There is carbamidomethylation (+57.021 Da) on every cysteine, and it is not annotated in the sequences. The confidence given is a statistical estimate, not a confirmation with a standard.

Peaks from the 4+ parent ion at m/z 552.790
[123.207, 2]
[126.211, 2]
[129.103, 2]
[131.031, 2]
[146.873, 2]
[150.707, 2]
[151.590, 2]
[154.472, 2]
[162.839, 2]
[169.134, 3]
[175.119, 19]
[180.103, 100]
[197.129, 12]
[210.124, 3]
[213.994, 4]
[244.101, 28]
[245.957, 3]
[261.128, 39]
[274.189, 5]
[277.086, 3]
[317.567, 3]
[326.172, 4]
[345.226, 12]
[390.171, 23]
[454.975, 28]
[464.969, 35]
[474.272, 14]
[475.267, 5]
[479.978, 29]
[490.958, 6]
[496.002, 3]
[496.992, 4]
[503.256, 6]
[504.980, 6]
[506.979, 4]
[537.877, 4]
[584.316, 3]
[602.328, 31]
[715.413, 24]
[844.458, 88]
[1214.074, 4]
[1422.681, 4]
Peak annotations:
y1 175.119
y2 274.189
y3 345.226
y4 474.272
y5 602.328
y6 715.413
y7 844.458
y5-H2O 584.316
int. LM[+15.9949]E 390.171
int. LM[+15.9949]EL 503.256
Interpretation: ERNQYKERLM[+15.9949]ELQEAVR
Chance of being right: 90%
Other candidates: none
Intensity explained: 39%
Precursor neutral mass: 2207.131 Da

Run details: Source species: Homo sapiens. MS/MS fragmentation: HCD.